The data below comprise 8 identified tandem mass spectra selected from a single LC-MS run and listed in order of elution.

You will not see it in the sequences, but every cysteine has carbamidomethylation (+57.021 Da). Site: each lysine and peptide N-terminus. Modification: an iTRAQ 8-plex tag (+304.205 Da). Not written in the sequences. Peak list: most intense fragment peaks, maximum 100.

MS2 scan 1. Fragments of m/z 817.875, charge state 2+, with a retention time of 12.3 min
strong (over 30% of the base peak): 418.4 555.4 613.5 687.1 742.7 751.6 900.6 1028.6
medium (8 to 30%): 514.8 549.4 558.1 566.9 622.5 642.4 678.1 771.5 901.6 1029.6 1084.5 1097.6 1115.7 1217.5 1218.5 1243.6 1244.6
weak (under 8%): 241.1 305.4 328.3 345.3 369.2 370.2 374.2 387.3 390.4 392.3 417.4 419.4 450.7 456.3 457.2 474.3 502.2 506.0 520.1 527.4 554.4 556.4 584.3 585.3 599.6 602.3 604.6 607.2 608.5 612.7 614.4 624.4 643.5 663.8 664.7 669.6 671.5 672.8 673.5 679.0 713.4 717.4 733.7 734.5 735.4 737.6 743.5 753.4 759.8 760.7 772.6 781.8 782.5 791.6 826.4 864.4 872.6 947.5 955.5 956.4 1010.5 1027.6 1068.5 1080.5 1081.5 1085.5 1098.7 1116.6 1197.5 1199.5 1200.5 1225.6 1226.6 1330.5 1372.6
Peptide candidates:
  IHSEEQSQEED (confident)
Modified residues: only the fixed ones
Annotated peaks: 374.2 y(3)-H2O, 390.4 a(1), 392.3 y(3), 418.4 b(1), 419.4 b(1)+i, 514.8 b(6)²⁺, 527.4 a(2), 549.4 b(7)-H2O²⁺, 555.4 b(2), 556.4 b(2)+i, 607.2 y(5), 613.5 b(8)-H2O²⁺, 622.5 b(8)²⁺, 624.4 b(3)-H2O, 642.4 b(3), 643.5 b(3)+i, 687.1 b(9)²⁺, 717.4 y(6)-H2O, 751.6 b(10)²⁺, 753.4 b(4)-H2O, 771.5 b(4), 772.6 b(4)+i, 864.4 y(7), 872.6 a(5), 900.6 b(5), 901.6 b(5)+i, 1010.5 b(6)-H2O, 1028.6 b(6), 1029.6 b(6)+i, 1080.5 y(9), 1081.5 y(9)+i, 1097.6 b(7)-H2O, 1115.7 b(7), 1116.6 b(7)+i, 1199.5 y(10)-H2O, 1217.5 y(10), 1218.5 y(10)+i, 1225.6 b(8)-H2O, 1243.6 b(8), 1244.6 b(8)+i

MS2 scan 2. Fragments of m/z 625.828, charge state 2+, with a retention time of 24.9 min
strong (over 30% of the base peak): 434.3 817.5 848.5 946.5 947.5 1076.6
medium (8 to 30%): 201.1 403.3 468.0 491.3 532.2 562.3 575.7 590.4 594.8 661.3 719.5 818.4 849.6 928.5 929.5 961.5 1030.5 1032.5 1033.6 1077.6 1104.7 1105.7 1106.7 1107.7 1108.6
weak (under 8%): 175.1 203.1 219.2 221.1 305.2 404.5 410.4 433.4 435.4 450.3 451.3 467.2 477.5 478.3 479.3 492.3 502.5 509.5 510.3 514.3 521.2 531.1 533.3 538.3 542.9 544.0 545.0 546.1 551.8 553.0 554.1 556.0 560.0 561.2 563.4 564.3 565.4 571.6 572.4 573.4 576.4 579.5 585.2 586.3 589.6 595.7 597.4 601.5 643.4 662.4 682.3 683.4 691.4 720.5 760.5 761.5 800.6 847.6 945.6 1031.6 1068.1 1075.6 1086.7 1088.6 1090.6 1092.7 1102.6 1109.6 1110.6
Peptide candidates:
  EGVEEIDR (confident)
Modified residues: only the fixed ones
Annotated peaks: 403.3 y(3), 404.5 y(3)+i, 434.3 b(1), 435.4 b(1)+i, 491.3 b(2), 492.3 b(2)+i, 514.3 y(4)-H2O, 532.2 y(4), 533.3 y(4)+i, 562.3 a(3), 590.4 b(3), 643.4 y(5)-H2O, 661.3 y(5), 662.4 y(5)+i, 691.4 a(4), 719.5 b(4), 720.5 b(4)+i, 760.5 y(6), 761.5 y(6)+i, 817.5 y(7), 818.4 y(7)+i, 848.5 b(5), 849.6 b(5)+i, 961.5 b(6), 1076.6 b(7), 1077.6 b(7)+i

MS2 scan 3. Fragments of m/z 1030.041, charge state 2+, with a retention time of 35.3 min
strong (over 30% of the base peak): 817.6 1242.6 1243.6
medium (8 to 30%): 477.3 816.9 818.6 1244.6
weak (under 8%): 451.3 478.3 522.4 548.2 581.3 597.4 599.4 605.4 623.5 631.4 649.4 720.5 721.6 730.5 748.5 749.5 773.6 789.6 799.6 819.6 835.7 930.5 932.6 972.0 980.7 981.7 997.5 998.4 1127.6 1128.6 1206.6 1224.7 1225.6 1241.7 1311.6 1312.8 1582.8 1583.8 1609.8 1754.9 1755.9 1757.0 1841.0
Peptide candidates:
  GDATVSYEDPPTAK (confident)
Modified residues: only the fixed ones
Annotated peaks: 451.3 y(1), 477.3 b(2), 478.3 b(2)+i, 522.4 y(2), 548.2 b(3), 623.5 y(3), 631.4 b(4)-H2O, 649.4 b(4), 720.5 y(4), 721.6 y(4)+i, 730.5 b(5)-H2O, 748.5 b(5), 749.5 b(5)+i, 799.6 y(5)-H2O, 817.6 y(5), 818.6 y(5)+i, 932.6 y(6), 998.4 b(7), 1127.6 b(8), 1128.6 b(8)+i, 1242.6 b(9), 1243.6 b(9)+i, 1582.8 y(12), 1583.8 y(12)+i

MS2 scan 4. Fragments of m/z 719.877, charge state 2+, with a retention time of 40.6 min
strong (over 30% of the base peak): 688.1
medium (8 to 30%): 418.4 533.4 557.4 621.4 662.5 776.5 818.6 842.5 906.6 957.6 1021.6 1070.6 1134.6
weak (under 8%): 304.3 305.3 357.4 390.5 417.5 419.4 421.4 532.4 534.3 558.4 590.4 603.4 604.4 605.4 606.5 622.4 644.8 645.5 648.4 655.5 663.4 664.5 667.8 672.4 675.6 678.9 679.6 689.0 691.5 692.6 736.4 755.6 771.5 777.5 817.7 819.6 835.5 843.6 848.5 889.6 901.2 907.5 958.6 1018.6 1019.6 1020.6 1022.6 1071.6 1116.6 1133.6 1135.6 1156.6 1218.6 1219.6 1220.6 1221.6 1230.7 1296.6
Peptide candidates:
  IDAVDAEM(ox)VR (confident)
Modified residues: oxidation on M8
Annotated peaks: 390.5 a(1), 418.4 b(1), 419.4 b(1)+i, 533.4 b(2) or y(4)-NH3, 604.4 b(3), 605.4 b(3)+i, 621.4 y(5), 622.4 y(5)+i, 675.6 a(4), 736.4 y(6), 818.6 b(5), 819.6 b(5)+i, 835.5 y(7), 906.6 y(8), 907.5 y(8)+i, 1018.6 b(7), 1019.6 b(7)+i, 1021.6 y(9), 1022.6 y(9)+i

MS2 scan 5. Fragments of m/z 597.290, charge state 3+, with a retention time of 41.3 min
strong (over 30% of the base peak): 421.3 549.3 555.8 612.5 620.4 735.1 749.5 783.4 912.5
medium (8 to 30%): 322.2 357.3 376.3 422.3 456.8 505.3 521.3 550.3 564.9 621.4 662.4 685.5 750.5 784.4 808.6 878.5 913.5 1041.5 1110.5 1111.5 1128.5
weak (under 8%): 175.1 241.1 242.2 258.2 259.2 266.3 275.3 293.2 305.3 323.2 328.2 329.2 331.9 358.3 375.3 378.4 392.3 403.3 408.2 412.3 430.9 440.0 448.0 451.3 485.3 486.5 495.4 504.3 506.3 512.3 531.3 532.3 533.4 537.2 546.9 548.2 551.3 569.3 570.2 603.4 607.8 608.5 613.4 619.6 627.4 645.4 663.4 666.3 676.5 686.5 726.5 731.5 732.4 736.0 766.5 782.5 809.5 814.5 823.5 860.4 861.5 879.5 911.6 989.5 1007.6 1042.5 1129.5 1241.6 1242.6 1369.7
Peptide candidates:
  AEDYEESLQVM(ox)R (confident)
Modified residues: oxidation on M11
Annotated peaks: 175.1 y(1), 322.2 y(2), 375.3 y(6)²⁺, 376.3 b(1), 403.3 y(3)-H2O, 421.3 y(3), 422.3 y(3)+i, 440.0 y(7)²⁺, 456.8 b(5)²⁺, 504.3 y(8)²⁺, 505.3 b(2), 506.3 b(2)+i, 512.3 b(6)-H2O²⁺, 521.3 b(6)²⁺, 531.3 y(4)-H2O, 532.3 y(4)-NH3, 533.4 y(4)-NH3+i, 549.3 y(4), 550.3 y(4)+i, 555.8 b(7)-H2O²⁺, 564.9 b(7)²⁺, 612.5 b(8)-H2O²⁺, 620.4 b(3), 645.4 y(5)-NH3, 662.4 y(5), 663.4 y(5)+i, 685.5 b(9)²⁺, 731.5 y(6)-H2O, 732.4 y(6)-NH3, 735.1 b(10)²⁺, 749.5 y(6), 750.5 y(6)+i, 783.4 b(4), 784.4 b(4)+i, 808.6 b(11)²⁺, 860.4 y(7)-H2O, 861.5 y(7)-H2O+i, 878.5 y(7), 879.5 y(7)+i, 912.5 b(5), 913.5 b(5)+i, 989.5 y(8)-H2O, 1007.6 y(8), 1041.5 b(6), 1042.5 b(6)+i, 1110.5 b(7)-H2O, 1111.5 b(7)-H2O+i, 1128.5 b(7), 1129.5 b(7)+i, 1241.6 b(8), 1242.6 b(8)+i, 1369.7 b(9)

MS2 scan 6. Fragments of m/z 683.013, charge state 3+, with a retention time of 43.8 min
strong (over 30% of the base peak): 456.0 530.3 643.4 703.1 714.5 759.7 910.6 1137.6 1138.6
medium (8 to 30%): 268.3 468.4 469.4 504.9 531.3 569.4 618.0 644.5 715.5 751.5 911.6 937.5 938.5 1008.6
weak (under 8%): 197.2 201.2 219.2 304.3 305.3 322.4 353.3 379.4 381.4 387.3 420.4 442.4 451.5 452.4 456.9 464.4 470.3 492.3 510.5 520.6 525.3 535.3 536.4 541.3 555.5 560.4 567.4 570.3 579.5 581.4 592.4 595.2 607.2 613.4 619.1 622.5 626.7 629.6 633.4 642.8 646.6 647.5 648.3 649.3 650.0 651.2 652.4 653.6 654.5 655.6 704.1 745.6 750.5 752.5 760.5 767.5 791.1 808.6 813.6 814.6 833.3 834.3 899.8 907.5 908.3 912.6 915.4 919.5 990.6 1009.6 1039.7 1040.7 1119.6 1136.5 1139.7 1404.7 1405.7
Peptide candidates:
  YGPEGEAEPVAIPEER (confident)
Modified residues: only the fixed ones
Annotated peaks: 304.3 y(2), 456.0 y(8)²⁺, 468.4 b(1), 504.9 b(7)²⁺, 525.3 b(2), 530.3 y(4), 531.3 y(4)+i, 569.4 b(8)²⁺, 618.0 b(9)²⁺, 622.5 b(3), 643.4 y(5), 644.5 y(5)+i, 703.1 b(11)²⁺, 714.5 y(6), 715.5 y(6)+i, 751.5 b(4), 752.5 b(4)+i, 759.7 b(12)²⁺, 808.6 b(5), 813.6 y(7), 814.6 y(7)+i, 910.6 y(8), 911.6 y(8)+i, 919.5 b(6)-H2O, 937.5 b(6), 938.5 b(6)+i, 1008.6 b(7), 1009.6 b(7)+i, 1039.7 y(9), 1040.7 y(9)+i, 1137.6 b(8), 1138.6 b(8)+i, 1404.7 b(11), 1405.7 b(11)+i

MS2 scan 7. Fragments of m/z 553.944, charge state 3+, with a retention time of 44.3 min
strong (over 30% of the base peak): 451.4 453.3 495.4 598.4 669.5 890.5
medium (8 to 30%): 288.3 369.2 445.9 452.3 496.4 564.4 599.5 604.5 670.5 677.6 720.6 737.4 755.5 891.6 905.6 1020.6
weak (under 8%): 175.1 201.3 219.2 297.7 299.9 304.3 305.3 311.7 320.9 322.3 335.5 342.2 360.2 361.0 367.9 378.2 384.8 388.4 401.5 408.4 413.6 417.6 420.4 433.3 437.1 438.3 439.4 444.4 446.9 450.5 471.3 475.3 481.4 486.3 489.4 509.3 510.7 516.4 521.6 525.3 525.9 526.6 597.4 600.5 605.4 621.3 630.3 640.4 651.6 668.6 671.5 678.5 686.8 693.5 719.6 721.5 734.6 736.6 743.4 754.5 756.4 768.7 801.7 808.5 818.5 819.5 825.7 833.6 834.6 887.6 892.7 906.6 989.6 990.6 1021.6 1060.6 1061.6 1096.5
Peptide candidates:
  M(ox)TSDPDEYLLR (confident)
Modified residues: oxidation on M1
Annotated peaks: 175.1 y(1), 288.3 y(2), 401.5 y(3), 453.3 y(7)²⁺, 564.4 y(4), 630.3 b(8)²⁺, 640.4 b(3), 693.5 y(5), 737.4 b(4)-H2O, 743.4 b(10)²⁺, 755.5 b(4), 756.4 b(4)+i, 808.5 y(6), 887.6 y(7)-H2O, 905.6 y(7), 906.6 y(7)+i, 1020.6 y(8), 1021.6 y(8)+i, 1096.5 b(7)

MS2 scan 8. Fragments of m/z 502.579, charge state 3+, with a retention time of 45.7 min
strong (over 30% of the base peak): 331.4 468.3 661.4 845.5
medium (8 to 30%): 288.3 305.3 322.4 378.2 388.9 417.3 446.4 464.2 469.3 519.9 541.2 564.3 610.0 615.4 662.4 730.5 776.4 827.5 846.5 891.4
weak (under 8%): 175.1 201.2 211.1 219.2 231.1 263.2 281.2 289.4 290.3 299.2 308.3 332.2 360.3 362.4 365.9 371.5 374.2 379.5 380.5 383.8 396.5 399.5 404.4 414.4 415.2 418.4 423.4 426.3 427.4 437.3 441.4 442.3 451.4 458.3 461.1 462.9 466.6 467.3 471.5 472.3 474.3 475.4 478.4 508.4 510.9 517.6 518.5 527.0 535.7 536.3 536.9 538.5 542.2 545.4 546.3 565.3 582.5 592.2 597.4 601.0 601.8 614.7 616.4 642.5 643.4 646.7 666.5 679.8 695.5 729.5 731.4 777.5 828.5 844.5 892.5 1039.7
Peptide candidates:
  YFDDPM(ox)ELR (confident)
Modified residues: oxidation on M6
Annotated peaks: 175.1 y(1), 288.3 y(2), 322.4 y(5)-H2O²⁺, 331.4 y(5)²⁺, 388.9 y(6)²⁺, 417.3 y(3), 418.4 y(3)+i, 446.4 y(7)²⁺, 468.3 b(1), 469.3 b(1)+i, 519.9 y(8)²⁺, 564.3 y(4), 565.3 y(4)+i, 597.4 b(2)-H2O, 610.0 b(7)²⁺, 615.4 b(2), 616.4 b(2)+i, 661.4 y(5), 662.4 y(5)+i, 730.5 b(3), 731.4 b(3)+i, 776.4 y(6), 777.5 y(6)+i, 827.5 b(4)-H2O, 828.5 b(4)-H2O+i, 845.5 b(4), 846.5 b(4)+i, 891.4 y(7), 892.5 y(7)+i

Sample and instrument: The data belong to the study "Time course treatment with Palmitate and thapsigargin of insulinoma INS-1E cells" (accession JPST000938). The sample comes from Rattus rattus. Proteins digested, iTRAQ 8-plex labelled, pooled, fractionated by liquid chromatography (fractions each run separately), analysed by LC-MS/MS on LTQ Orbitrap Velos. Proteolysis was carried out with trypsin. Instrument: LTQ Orbitrap Velos (fragmentation by CID). Fragments were measured at unit resolution, so match them within 0.5 m/z.